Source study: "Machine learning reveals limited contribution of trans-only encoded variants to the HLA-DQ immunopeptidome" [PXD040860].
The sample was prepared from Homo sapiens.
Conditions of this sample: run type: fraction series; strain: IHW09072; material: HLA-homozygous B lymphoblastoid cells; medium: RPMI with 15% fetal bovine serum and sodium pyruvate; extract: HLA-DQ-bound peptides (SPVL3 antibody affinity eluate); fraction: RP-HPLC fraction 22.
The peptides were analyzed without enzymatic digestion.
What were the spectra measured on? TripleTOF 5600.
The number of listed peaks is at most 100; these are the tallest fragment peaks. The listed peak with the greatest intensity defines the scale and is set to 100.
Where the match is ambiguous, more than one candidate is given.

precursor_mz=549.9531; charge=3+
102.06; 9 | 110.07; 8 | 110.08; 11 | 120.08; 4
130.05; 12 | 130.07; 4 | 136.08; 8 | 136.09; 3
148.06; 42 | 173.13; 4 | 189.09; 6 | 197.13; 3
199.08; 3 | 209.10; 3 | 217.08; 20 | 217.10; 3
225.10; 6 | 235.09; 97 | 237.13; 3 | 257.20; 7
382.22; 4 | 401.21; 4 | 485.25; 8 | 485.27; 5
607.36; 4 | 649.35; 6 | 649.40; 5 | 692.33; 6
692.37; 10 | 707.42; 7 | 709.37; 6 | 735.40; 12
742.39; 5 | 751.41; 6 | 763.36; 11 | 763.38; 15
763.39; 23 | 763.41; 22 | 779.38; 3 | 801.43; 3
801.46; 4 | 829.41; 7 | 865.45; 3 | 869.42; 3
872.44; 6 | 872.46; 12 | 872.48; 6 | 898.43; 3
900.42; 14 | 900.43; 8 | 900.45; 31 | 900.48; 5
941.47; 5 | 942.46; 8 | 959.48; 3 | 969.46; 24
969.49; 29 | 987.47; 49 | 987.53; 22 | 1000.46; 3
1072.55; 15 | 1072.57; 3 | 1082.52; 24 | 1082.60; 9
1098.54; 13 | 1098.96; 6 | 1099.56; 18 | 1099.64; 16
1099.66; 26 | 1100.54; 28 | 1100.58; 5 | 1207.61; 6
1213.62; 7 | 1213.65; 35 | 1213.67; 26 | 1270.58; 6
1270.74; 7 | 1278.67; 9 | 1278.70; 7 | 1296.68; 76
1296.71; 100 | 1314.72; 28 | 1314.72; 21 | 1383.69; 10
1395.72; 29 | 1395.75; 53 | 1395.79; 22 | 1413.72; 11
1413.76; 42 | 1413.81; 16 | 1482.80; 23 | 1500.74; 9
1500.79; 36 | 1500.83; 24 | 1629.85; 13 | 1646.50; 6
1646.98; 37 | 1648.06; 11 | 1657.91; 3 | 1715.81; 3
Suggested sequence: APGRYFAHSILTVSE (firm)
Modified residues: none; Formula: C75H114N20O22; Share of listed intensity explained: 43%; Backbone bonds with an ion: 9 of 14; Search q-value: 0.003
Annotated peaks: 102.06 is E immonium | 110.07 is H immonium | 136.08 is Y immonium | 148.06 is y1 | 209.10 is AH internal | 217.08 is y2-H2O | 225.10 is HS internal | 235.09 is y2 | 382.22 is b4 | 649.35 is b12-NH3^2 | 735.40 is a7 | 742.39 is b14-NH3^2 | 763.39 is b7 | 900.45 is b8 | 959.48 is a9 | 969.46 is b9-H2O | 987.47 is b9 | 1072.57 is a10 | 1100.58 is b10 | 1213.65 is b11 | 1296.68 is b12-H2O | 1314.72 is b12 | 1395.75 is b13-H2O | 1413.76 is b13 | 1482.80 is b14-H2O | 1500.79 is b14